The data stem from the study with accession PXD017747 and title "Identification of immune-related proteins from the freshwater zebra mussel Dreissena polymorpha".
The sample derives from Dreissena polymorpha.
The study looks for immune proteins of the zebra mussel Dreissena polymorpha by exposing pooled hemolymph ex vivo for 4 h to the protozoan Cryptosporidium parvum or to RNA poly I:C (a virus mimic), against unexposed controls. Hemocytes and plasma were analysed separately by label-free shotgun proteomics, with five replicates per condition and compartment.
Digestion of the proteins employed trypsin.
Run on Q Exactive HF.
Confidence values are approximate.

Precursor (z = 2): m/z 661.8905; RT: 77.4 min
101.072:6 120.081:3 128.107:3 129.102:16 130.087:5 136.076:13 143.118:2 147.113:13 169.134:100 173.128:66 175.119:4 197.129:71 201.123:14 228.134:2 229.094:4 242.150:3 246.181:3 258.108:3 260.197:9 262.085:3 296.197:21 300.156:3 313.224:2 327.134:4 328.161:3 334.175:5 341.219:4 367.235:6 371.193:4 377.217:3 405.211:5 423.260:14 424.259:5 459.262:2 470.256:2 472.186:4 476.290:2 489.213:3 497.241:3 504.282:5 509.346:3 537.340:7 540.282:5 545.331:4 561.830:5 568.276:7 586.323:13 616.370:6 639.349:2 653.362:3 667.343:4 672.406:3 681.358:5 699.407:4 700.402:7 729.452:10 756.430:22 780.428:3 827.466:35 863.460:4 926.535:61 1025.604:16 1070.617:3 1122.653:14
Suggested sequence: TVPVVAGLYYLK (99%)
Molecular formula: C65H103N13O16 | Error: +1.4 ppm | Explained intensity: 81% | Backbone bonds with an ion: 10 of 11 | Source protein: Uncharacterized protein (DPMN_069854, A0A9D3Z1Y8) | Species: Dreissena polymorpha | Neutral mass: 1321.766 Da
What each peak is:
101.072 6 ?
120.081 3 ?
128.107 3 ?
129.102 16 y1-H2O
130.087 5 y1-NH3
136.076 13 Y immonium
143.118 2 ?
147.113 13 y1
169.134 100 internal-VP-CO
173.128 66 a2
175.119 4 ?
197.129 71 internal-VP
201.123 14 b2
228.134 2 internal-VAG
229.094 4 ?
242.150 3 internal-AGL
246.181 3 ?
258.108 3 ?
260.197 9 y2
262.085 3 ?
296.197 21 internal-VPV
300.156 3 ?
313.224 2 ?
327.134 4 internal-YY
328.161 3 ?
334.175 5 internal-GLY
341.219 4 internal-VAGL
367.235 6 internal-PVVA
371.193 4 ?
377.217 3 ?
405.211 5 internal-AGLY
423.260 14 y3
424.259 5 internal-PVVAG
459.262 2 ?
470.256 2 ?
472.186 4 ?
476.290 2 ?
489.213 3 ?
497.241 3 internal-GLYY
504.282 5 ?
509.346 3 ?
537.340 7 internal-PVVAGL
540.282 5 ?
545.331 4 ?
561.830 5 y10(2+)
568.276 7 ?
586.323 13 y4
616.370 6 ?
639.349 2 ?
653.362 3 ?
667.343 4 ?
672.406 3 ?
681.358 5 ?
699.407 4 y5
700.402 7 ?
729.452 10 ?
756.430 22 y6
780.428 3 ?
827.466 35 y7
863.460 4 ?
926.535 61 y8
1025.604 16 y9
1070.617 3 ?
1122.653 14 y10
Looks chimeric with: GVM(ox)NAVNNVNNIIAGELVK/3 at m/z 662.36, with y2 = 246.181 | b5 = 489.213 | y5 = 545.331 | y6 = 616.370 | y7 = 729.452 | y10 = 1070.617